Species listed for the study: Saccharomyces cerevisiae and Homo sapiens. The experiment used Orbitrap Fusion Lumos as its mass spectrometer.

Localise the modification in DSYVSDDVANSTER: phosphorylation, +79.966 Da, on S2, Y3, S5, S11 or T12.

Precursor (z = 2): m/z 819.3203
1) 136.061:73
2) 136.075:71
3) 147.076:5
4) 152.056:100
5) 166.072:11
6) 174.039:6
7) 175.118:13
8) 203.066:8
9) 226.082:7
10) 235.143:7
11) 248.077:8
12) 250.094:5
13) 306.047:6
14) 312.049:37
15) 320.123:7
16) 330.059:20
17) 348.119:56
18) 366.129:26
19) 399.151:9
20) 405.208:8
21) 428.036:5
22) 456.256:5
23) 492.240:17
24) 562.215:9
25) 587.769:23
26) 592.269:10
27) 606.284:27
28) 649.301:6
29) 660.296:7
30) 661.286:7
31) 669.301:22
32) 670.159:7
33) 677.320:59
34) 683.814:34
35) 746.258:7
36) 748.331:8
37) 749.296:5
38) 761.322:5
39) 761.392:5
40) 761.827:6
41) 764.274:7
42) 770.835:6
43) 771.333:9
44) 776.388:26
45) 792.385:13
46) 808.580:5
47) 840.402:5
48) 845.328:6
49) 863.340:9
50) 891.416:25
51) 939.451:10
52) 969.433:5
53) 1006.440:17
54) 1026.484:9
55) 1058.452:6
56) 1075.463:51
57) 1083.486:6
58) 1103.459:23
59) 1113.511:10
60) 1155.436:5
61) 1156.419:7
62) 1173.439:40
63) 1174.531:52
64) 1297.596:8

Judged by b3 at 366.129 and y10 at 1173.439, the fit is to S5 and not to Y3. Supporting ion data: b2 at 203.066, b3 at 366.129 and y10 at 1173.439. Fit: S5, not S2. Compatible with y5 at 606.284, y6 at 677.320 and y7 at 776.388: S5. Not compatible: S11. Answer: S5 (DSYVS(+79.97)DDVANSTER).

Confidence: 99%
Marked peaks: 136.075 (immonium Y), 175.118 (y1), 203.066 (b2), 348.119 (b3-H2O), 366.129 (b3), 405.208 (y3), 492.240 (y4), 587.769 (y11-H3PO4++), 606.284 (y5), 660.296 (y6-NH3), 669.301 (y12-H3PO4++), 677.320 (y6), 764.274 (b7-H3PO4), 776.388 (y7), 863.340 (b8-H3PO4), 891.416 (y8), 1006.440 (y9), 1075.463 (y10-H3PO4), 1155.436 (y10-H2O), 1156.419 (y10-NH3), 1173.439 (y10), 1174.531 (y11-H3PO4)